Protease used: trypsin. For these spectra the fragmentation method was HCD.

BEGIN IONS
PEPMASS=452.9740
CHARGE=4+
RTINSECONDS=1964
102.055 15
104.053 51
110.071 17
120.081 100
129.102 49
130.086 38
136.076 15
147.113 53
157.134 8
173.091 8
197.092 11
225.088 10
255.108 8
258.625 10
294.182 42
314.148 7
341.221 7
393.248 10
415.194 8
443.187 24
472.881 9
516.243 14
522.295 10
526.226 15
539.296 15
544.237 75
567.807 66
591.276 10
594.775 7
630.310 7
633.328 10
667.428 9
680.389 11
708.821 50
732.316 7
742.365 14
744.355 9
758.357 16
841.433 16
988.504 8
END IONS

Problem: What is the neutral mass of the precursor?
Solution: 1807.867 Da, i.e. (m/z − 1.00728) × 4.

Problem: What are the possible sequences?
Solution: [Acetyl]-DRETMGHRYVEVFK - 99%

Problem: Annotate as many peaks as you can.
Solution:
m/z 102.055: Imm-E
m/z 104.053: Imm-M
m/z 110.071: Imm-H
m/z 120.081: Imm-F
m/z 129.102: y1-H2O
m/z 130.086: y1-NH3
m/z 136.076: Imm-Y
m/z 147.113: y1
m/z 294.182: y2
m/z 314.148: b2
m/z 393.248: y3
m/z 415.194: a3
m/z 443.187: b3
m/z 472.881: b11^3
m/z 516.243: a4
m/z 522.295: y4
m/z 526.226: b4-H2O
m/z 539.296: y8^2
m/z 544.237: b4
m/z 567.807: y9^2
m/z 633.328: y10^2
m/z 708.821: b11^2
m/z 758.357: b12^2

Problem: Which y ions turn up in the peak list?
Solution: y1, y2, y3, y4, y8, y9 and y10.